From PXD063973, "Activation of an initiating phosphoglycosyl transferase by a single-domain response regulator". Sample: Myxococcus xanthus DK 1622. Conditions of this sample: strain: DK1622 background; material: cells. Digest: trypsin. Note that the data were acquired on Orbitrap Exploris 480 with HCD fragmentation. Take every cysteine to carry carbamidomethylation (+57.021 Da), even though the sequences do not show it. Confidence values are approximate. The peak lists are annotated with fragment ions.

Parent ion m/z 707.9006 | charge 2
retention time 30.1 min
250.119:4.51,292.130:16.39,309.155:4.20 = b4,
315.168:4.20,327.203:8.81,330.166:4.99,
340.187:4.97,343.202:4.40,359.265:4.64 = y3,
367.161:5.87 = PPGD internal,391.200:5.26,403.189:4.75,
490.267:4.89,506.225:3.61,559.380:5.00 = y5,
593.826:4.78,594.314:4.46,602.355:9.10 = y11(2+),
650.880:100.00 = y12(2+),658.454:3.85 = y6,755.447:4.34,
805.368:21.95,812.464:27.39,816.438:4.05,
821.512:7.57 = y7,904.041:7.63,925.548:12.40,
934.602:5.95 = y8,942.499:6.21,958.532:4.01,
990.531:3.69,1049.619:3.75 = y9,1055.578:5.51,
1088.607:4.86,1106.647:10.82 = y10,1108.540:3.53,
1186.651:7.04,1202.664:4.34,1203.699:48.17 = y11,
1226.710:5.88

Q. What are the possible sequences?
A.
* GGPPGDLYVTVIVK | high

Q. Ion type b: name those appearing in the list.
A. b4.

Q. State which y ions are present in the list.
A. y3, y5, y6, y7, y8, y9, y10, y11 and y12.